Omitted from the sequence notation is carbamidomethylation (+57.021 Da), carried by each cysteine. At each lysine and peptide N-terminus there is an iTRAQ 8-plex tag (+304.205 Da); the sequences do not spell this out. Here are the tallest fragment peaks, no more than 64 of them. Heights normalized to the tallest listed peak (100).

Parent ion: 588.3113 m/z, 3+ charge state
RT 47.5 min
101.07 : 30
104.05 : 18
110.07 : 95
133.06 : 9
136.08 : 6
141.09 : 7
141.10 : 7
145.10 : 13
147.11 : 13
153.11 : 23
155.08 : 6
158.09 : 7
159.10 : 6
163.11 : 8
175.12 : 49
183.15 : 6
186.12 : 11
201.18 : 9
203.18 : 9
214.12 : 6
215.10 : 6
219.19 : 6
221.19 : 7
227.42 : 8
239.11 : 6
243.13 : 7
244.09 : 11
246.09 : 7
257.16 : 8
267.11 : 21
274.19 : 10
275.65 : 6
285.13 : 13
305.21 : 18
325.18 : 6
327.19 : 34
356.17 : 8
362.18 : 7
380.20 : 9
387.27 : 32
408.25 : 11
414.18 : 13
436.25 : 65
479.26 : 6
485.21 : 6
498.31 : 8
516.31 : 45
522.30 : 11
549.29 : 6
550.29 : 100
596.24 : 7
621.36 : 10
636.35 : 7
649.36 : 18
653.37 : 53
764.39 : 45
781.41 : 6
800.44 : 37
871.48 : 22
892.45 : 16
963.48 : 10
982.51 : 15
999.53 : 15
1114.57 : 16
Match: MNVDQAFHELVR
Certainty: very strong, 99%
Close rivals: n/a
PTMs: only the fixed ones; Chemical formula: C70[13C]7H123N22[15N]O22S; Monoisotopic mass: 1761.9139 Da; Mass error: -1.0 ppm; Intensity explained: 81%; Backbone bonds with an ion: 11 of 11; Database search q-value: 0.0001
Peak annotations:
550.29  b2
110.07  imm H
436.25  b1
653.37  y5
175.12  y1
516.31  y4
764.39  b4
800.44  y6
327.19  y5(2+)
387.27  y3
101.07  imm Q
871.48  y7
267.11  internal HE
649.36  b3
104.05  imm M
892.45  b5
1114.57  y9
999.53  y8
982.51  y8-NH3
285.13  internal FH
414.18  internal FHE
522.30  a2
186.12  internal NV-CO
244.09  internal DQ
963.48  b6
621.36  a3
274.19  y2
380.20  internal HEL
257.16  y2-NH3
498.31  y4-H2O
356.17  internal AFH
362.18  internal HEL-H2O
636.35  y5-NH3
243.13  internal EL
158.09  y1-NH3
215.10  internal VD
479.26  internal HELV
485.21  internal AFHE
239.11  internal HE-CO
214.12  internal NV

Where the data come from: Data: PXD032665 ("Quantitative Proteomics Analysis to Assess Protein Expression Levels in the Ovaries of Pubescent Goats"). The sample analysed here came from Capra hircus. Recorded for this sample: strain: Anhui white goat; material: ovary; itraq mix: prepubertal and pubertal ovaries. Cleaved with trypsin. The instrument used was Q Exactive HF.